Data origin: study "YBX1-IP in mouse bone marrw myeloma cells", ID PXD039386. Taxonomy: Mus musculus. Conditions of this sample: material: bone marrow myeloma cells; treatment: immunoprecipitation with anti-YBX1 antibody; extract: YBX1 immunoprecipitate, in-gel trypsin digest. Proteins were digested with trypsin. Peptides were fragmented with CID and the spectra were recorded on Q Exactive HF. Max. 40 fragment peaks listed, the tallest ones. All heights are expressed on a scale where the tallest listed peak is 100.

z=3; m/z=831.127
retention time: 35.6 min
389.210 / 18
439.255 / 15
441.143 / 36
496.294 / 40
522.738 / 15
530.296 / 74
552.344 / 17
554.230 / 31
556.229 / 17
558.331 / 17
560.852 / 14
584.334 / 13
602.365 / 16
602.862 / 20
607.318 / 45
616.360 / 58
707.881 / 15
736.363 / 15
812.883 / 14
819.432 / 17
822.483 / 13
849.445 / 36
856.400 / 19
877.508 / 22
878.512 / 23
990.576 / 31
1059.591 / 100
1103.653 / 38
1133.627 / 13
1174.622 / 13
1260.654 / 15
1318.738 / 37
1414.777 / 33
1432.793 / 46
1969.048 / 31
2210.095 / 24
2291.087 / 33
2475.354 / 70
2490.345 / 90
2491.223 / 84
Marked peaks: 1059.591 is y10 | 530.296 is y10(2+) | 616.360 is b10(2+) | 1432.793 is b12 | 607.318 is y6 | 1103.653 is b9 | 1318.738 is b11 | 849.445 is y8 | 1414.777 is b12-H2O | 990.576 is b8 | 878.512 is b15(2+) | 389.210 is y4 | 439.255 is b7(2+) | 736.363 is y7 | 707.881 is b12-H2O(2+) | 1260.654 is y12
Rank 1: VQH[Carbamidomethyl]VKDIILQSNPLLEAFGNAK - 0.20; alternatively VQHVK[Carbamidomethyl]DIILQSNPLLEAFGNAK - 0.10
The doubt is over which residue is modified.
Precursor neutral mass: 2490.359 Da